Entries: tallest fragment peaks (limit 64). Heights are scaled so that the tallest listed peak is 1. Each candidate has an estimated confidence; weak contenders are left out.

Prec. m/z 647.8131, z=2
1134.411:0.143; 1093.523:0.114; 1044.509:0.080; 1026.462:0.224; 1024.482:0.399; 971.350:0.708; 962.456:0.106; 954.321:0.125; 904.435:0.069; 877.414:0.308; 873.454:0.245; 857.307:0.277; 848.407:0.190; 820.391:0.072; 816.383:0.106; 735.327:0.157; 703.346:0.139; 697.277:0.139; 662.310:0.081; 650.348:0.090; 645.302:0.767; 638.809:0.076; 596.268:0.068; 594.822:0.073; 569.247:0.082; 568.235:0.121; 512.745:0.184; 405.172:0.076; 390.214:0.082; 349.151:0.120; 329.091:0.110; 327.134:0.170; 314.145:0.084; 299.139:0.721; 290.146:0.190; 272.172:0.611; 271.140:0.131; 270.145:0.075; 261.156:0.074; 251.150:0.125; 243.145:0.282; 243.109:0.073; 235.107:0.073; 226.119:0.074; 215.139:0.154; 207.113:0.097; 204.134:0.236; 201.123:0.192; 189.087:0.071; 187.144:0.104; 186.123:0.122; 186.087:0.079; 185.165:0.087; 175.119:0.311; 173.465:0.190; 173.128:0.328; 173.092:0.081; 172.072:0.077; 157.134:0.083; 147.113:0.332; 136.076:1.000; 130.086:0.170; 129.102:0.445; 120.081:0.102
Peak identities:
* 120.081 = imm. F
* 129.102 = y1-H2O
* 130.086 = y1-NH3
* 136.076 = imm. Y
* 147.113 = y1
* 172.072 = b3
* 186.087 = int GGA
* 243.145 = a4
* 271.140 = b4
* 512.745 = y10++
* 638.809 = p-H2O++
* 820.391 = y8
* 877.414 = y9
* 1024.482 = y10
Candidates:
#1 GGGVFGGAHYSASK [90%]
Chemical formula: C57H83N17O18 | Error: +1.1 ppm | Intensity explained: 29% | Cleavages seen: 5 of 13 | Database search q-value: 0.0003 | Precursor neutral mass: 1293.612 Da | Residues whose order the peaks leave open: G7-S13

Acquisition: Cleavage enzyme: trypsin. Setup: Orbitrap Fusion, HCD.